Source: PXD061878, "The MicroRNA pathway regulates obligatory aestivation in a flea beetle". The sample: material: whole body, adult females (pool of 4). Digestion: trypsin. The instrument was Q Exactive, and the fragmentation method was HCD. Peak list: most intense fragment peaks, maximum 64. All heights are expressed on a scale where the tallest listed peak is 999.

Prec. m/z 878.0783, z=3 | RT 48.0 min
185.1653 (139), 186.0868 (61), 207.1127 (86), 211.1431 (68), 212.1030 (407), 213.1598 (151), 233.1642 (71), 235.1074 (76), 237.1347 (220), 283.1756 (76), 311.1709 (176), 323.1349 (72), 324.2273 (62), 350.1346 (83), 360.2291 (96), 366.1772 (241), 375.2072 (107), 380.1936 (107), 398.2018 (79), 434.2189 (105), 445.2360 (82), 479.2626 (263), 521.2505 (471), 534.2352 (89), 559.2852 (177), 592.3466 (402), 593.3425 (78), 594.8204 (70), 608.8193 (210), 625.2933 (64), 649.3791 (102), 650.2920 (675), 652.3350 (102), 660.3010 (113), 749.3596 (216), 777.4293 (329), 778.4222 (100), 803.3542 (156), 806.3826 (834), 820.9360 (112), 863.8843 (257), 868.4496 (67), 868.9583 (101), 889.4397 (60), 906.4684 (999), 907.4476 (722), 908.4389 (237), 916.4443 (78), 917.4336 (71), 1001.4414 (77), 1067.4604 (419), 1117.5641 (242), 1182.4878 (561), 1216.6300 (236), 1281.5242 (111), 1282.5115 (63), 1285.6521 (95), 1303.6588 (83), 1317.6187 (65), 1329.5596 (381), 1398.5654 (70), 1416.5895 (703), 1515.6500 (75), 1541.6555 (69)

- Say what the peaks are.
  434.2189 is y3, 521.2505 is y4, 650.2920 is y5, 749.3596 is y6, 806.3826 is y7, 1067.4604 is y9, 534.2352 is y9^2, 1182.4878 is y10, 1329.5596 is y11, 1416.5895 is y12, 1515.6500 is y13, 863.8843 is y15^2, 237.1347 is b2, 366.1772 is b3, 479.2626 is b4, 592.3466 is b5, 777.4293 is b7, 906.4684 is b8, 1117.5641 is b10, 559.2852 is b10^2, 1216.6300 is b11, 608.8193 is b11^2, 1303.6588 is b12, 652.3350 is b12^2, 1398.5654 is y12-H2O, 889.4397 is b8-NH3, 1285.6521 is b12-H2O, 186.0868 is internal GQ, 207.1127 is internal SF-CO, 212.1030 is internal PN, 235.1074 is internal SF, 311.1709 is internal PNV, 350.1346 is internal SFD, 380.1936 is internal HEL, 398.2018 is internal PNVS, 660.3010 is internal PNVSFD

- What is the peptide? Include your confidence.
  VHELLGQEPNVSFDC(+57.02)TGVESC(+57.02)VR (99%)

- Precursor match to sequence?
  Theoretical m/z 878.0759; mass error +2.8 ppm.

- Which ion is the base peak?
  For m/z 906.4684, the assignment is b8: the first 8 residues (VHELLGQE), charge 1+.

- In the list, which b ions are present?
  b2, b3, b4, b5, b7, b8, b10, b11 and b12.

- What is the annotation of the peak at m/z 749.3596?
  The ion observed at m/z 749.3596 is y6. It represents the last 6 residues (VESCVR), charge 1+.